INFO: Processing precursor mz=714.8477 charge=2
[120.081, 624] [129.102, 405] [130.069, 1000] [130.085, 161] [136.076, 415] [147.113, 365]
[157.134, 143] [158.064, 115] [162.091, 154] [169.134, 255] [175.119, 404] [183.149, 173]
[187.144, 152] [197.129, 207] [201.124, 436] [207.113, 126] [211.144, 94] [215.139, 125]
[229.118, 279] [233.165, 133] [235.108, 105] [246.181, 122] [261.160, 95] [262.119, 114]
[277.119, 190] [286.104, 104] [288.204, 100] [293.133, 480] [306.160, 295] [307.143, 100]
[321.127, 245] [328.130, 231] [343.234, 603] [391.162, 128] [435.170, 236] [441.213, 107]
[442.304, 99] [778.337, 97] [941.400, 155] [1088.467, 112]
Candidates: {"[Delta:H(2)C(2)]-MYNFEFEVPVK": 0.90}
Precursor error: +0.9 ppm
Bond coverage: 7 of 10
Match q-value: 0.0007
Protein: Alcohol dehydrogenase, iron-containing (TDE_1915, Q73LF0)
Residues: 1-11
Organism: Treponema denticola
Peak labels: imm(F) = 120.081 | y1-H2O = 129.102 | a1 = 130.069 | y1-NH3 = 130.085 | imm(Y) = 136.076 | y1 = 147.113 | b1 = 158.064 | internal VP-CO = 169.134 | internal VP = 197.129 | internal EV-CO = 201.124 | internal EV = 229.118 | y2 = 246.181 | internal NF = 262.119 | internal FE = 277.119 | a2 = 293.133 | b2 = 321.127 | y3 = 343.234 | internal NFE = 391.162 | b3 = 435.170 | y4 = 442.304

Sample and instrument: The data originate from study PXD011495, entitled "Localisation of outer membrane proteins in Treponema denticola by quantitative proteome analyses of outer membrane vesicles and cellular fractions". The specimen is from Treponema denticola ATCC 35405. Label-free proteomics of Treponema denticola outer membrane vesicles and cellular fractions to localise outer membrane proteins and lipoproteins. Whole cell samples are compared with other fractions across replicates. SDS-PAGE for 6 min, in-gel trypsin digestion, Orbitrap (Q Exactive) LC-MS/MS, label-free quantification with MaxQuant. The sample: strain: ATCC 35405. The protease here was trypsin. Acquisition details: instrument Q Exactive, fragmentation HCD.